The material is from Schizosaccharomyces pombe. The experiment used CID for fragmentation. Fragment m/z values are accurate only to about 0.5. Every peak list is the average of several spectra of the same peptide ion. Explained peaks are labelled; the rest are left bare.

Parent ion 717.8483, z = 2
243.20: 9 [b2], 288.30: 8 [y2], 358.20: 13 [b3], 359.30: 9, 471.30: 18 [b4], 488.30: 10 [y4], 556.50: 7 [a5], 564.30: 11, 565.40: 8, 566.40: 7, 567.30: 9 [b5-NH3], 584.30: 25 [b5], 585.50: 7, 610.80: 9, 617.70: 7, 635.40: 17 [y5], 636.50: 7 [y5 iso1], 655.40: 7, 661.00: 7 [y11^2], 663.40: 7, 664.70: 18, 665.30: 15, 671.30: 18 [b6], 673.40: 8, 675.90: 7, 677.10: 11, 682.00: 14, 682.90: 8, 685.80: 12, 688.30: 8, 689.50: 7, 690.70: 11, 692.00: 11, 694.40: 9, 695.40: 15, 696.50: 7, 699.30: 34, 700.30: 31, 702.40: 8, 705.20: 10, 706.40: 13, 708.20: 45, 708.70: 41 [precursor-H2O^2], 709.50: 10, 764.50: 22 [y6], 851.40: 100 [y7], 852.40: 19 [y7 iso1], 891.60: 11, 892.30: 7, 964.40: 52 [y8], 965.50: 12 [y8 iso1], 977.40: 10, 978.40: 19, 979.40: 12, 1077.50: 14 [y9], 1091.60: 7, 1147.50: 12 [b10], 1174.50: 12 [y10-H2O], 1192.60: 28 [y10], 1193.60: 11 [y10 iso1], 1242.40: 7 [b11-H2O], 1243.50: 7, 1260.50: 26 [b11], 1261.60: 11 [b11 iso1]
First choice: NQDLLSEM(+15.99)EAIR (99%)
Modifications: oxidation on M8 | Formula: C58H99N17O23S | Calculated monoisotopic mass: 1433.6820 Da | Explained intensity: 53% | Bond coverage: 10 of 11 | Residues whose order the peaks leave open: E9-A10